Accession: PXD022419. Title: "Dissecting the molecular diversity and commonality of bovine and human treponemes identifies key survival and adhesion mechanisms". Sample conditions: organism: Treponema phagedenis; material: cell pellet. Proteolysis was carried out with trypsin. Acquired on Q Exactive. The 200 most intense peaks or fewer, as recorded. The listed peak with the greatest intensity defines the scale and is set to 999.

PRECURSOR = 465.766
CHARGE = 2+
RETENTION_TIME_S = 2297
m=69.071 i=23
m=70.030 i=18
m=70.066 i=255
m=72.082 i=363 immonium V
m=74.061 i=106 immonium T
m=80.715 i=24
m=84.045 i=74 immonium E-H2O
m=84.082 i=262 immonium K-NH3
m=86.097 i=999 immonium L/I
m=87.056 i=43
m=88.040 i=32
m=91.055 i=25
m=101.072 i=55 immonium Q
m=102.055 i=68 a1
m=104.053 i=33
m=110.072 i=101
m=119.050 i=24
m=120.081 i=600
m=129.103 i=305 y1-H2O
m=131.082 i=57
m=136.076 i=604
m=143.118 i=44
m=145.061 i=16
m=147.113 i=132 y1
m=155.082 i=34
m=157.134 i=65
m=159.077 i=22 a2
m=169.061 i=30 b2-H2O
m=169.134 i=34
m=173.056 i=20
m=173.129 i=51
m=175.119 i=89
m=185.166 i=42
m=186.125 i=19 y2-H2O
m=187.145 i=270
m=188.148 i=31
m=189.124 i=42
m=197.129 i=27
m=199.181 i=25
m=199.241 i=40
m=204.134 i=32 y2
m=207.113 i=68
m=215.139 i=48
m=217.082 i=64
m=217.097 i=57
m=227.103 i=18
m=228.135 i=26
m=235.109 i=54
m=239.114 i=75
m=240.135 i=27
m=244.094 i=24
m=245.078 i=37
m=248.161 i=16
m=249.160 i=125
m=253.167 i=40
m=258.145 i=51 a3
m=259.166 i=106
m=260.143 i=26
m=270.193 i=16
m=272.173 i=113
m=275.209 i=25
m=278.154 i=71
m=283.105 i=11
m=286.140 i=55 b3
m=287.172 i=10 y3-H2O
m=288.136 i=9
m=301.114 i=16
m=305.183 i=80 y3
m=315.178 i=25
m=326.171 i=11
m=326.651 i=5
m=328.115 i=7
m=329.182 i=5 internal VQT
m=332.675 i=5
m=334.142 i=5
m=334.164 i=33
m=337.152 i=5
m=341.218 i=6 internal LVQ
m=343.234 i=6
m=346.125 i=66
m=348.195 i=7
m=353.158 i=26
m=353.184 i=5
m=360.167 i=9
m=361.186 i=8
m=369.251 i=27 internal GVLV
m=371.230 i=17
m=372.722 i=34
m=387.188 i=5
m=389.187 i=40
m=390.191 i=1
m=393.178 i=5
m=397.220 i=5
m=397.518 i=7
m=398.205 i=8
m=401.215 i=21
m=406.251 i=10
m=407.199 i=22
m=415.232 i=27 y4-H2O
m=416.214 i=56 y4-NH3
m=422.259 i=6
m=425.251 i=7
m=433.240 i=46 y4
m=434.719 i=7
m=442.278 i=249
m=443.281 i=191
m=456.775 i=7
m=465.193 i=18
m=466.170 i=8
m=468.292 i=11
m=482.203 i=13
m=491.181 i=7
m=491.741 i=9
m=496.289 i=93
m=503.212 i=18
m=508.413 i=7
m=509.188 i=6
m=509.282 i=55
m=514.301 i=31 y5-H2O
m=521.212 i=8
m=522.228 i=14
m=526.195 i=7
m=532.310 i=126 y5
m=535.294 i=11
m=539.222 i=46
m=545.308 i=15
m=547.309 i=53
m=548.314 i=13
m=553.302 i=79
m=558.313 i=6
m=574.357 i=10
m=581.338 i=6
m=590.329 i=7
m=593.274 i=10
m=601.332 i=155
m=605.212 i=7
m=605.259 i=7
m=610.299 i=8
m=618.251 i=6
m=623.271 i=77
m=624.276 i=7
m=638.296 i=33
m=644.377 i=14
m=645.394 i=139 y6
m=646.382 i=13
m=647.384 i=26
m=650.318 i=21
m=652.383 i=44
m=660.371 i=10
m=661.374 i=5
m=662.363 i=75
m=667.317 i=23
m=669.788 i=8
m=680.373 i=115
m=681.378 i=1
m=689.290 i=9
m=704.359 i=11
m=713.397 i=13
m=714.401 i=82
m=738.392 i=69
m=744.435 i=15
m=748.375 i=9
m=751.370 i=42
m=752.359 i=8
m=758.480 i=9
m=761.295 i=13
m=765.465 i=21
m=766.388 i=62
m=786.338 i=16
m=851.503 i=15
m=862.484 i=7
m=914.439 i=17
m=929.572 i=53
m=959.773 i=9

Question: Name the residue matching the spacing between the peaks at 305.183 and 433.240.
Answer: A residue mass of 128.059, that of glutamine (Q), matches the observed gap of 128.057.

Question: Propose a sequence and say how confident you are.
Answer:
#1 EGVLVQTGK: 99%
Another precursor seems to contribute: KTHNEGVFSAYTDEMK, 4+, precursor 464.97. Ions: y2 278.154, y3 407.199, y4 522.228, b5 610.299, y5 623.271, b6 667.317, b7 766.388, y6 786.338